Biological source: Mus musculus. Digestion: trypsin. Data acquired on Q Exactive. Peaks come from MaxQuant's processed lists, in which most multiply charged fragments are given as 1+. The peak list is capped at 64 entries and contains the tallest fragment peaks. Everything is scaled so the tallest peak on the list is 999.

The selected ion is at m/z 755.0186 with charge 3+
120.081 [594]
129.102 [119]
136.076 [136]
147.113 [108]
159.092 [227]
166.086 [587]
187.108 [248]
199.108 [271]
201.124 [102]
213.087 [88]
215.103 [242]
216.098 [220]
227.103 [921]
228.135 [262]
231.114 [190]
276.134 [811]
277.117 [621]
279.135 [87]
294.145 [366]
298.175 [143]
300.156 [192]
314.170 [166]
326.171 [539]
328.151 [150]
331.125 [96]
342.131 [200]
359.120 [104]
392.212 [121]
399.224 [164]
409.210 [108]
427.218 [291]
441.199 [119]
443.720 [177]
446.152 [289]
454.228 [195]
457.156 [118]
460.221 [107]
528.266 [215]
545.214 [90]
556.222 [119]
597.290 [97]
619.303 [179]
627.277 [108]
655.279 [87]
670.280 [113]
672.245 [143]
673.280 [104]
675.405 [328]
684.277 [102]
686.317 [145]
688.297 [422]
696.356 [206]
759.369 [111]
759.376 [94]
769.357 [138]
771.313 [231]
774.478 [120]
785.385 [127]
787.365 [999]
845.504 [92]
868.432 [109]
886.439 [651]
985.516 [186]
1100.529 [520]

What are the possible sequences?
#1 TPEVTC(cam)VVVDVSQDDPEVQF, probability 99%

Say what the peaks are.
787.37 is b7, 227.10 is PE internal, 276.13 is y2-H2O, 886.44 is b8, 277.12 is y2-NH3, 120.08 is Imm-F, 166.09 is y1, 326.17 is PEV internal, 1100.53 is b10, 688.30 is b6, 294.15 is y2, 427.22 is b4, 446.15 is SQDD internal, 199.11 is b2, 228.14 is VQ internal, 187.11 is VS internal, 215.10 is VD internal, 216.10 is SQ internal, 528.27 is b5, 342.13 is DPE internal, 454.23 is PEVQ internal, 300.16 is a3, 619.30 is y5, 314.17 is VVD internal, 399.22 is a4, 328.15 is b3, 686.32 is PEVTC(cam)V internal, 769.36 is b7-H2O, 441.20 is DPEV internal, 457.16 is DDPE internal, 759.37 is a7, 409.21 is b4-H2O, 460.22 is VTC(cam)V internal, 359.12 is QDD internal, 201.12 is VT internal, 331.13 is SQD internal, 213.09 is DP internal